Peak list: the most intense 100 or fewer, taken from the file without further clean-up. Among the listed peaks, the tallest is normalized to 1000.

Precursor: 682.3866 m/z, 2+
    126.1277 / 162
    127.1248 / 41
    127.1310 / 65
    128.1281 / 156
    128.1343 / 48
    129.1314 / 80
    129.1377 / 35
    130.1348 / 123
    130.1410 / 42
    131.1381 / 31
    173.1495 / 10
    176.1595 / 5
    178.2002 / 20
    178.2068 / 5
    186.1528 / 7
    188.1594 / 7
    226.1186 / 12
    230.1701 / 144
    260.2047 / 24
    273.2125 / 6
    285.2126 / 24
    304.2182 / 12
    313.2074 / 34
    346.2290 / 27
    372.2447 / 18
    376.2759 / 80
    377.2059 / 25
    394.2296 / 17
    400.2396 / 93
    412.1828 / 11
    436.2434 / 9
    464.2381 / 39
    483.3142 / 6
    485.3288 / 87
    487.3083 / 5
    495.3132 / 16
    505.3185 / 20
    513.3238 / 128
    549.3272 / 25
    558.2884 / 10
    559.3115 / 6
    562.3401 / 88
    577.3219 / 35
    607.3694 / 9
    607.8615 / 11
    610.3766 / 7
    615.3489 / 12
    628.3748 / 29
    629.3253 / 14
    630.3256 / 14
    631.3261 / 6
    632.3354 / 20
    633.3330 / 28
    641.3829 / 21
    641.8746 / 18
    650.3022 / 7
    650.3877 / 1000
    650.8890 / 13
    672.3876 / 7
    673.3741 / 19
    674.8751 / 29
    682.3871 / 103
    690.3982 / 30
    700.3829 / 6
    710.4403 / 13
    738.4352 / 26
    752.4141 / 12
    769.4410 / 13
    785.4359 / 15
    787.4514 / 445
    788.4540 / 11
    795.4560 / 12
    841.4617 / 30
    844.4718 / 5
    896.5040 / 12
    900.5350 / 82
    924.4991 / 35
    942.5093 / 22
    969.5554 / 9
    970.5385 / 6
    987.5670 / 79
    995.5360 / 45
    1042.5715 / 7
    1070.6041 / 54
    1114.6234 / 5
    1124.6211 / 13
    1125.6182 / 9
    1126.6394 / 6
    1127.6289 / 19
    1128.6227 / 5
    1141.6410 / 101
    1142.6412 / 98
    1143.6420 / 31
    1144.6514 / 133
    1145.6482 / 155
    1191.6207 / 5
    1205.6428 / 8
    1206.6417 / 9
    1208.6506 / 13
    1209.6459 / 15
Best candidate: [+229.1629]-M[+15.9949]SLPQGEK[+229.1629] [99%]
Modified residues: a TMT 6/10/11-plex tag on the N-terminus, oxidation on M1 and a TMT 6/10/11-plex tag on K8
Precursor mass error: +0.3 ppm
Matched intensity: 71%
Cleavages seen: 7 of 7
Cleavage: one end was not made by the enzyme
Residues the ladder does not order: none
Peak identities:
376.2759	y1
505.3185	y2
562.3401	y3
690.3982	y4
787.4514	y5
394.2296	y5^2
900.5350	y6
987.5670	y7
377.2059	b1
464.2381	b2
577.3219	b3
487.3083	y2-H2O
672.3876	y4-H2O
769.4410	y5-H2O
969.5554	y7-H2O
970.5385	y7-NH3
400.2396	b2-CH4SO
513.3238	b3-CH4SO
559.3115	b3-H2O
610.3766	b4-CH4SO
738.4352	b5-CH4SO
795.4560	b6-CH4SO
924.4991	b7-CH4SO
436.2434	a2
549.3272	a3
650.3877	precursor-CH4SO^2
682.3871	precursor^2
412.1828	internal PQGE
230.1701	tag ion
126.1277	tag reporter
127.1248	tag reporter
127.1310	tag reporter
128.1281	tag reporter
128.1343	tag reporter
129.1314	tag reporter
129.1377	tag reporter
130.1348	tag reporter
130.1410	tag reporter
131.1381	tag reporter
650.8890	precursor-CH4SO^2 isotope
788.4540	y5 isotope

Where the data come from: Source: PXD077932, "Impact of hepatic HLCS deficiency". Material from Mus musculus was analysed. Experimental condition: run type: fraction series; material: liver; genotype: Hlcs floxed; time: 24 h fasted; tmt mix: eGFP-injected control and iCre-injected Hlcs liver knockout; fraction: 13. Protease used: trypsin. Acquisition: HCD on Orbitrap Fusion Lumos.